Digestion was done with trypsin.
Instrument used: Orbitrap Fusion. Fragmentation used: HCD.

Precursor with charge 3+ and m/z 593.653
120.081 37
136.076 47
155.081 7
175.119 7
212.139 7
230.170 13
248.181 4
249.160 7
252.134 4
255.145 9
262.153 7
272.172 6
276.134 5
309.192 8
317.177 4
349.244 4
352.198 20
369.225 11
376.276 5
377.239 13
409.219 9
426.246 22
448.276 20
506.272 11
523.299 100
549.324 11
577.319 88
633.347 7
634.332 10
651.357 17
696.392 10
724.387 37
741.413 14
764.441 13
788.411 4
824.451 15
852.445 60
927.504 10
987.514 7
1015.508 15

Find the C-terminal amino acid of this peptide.
Arginine (R)

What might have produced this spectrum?
[TMT6plex]-FAEFQYLQPGPPR
Confidence in the match: firm
Competing matches: nothing close

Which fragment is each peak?
m/z 120.081: imm F
m/z 136.076: imm Y
m/z 155.081: int PG
m/z 175.119: y1
m/z 230.170: cleaved tag
m/z 252.134: int PGP
m/z 255.145: y2-NH3
m/z 262.153: y5^2
m/z 272.172: y2
m/z 276.134: int FQ
m/z 349.244: a1
m/z 352.198: y3-NH3
m/z 369.225: y3
m/z 377.239: b1
m/z 409.219: y4-NH3
m/z 426.246: y4
m/z 448.276: b2
m/z 506.272: y5-NH3
m/z 523.299: y5
m/z 549.324: a3
m/z 577.319: b3
m/z 634.332: y6-NH3
m/z 651.357: y6
m/z 696.392: a4
m/z 724.387: b4
m/z 764.441: y7
m/z 824.451: a5
m/z 852.445: b5
m/z 927.504: y8
m/z 987.514: a6
m/z 1015.508: b6

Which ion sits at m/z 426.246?
That peak, m/z 426.246, is y4: the last 4 residues (GPPR), charge 1+.

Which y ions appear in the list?
y1, y2, y3, y4, y5, y6, y7 and y8.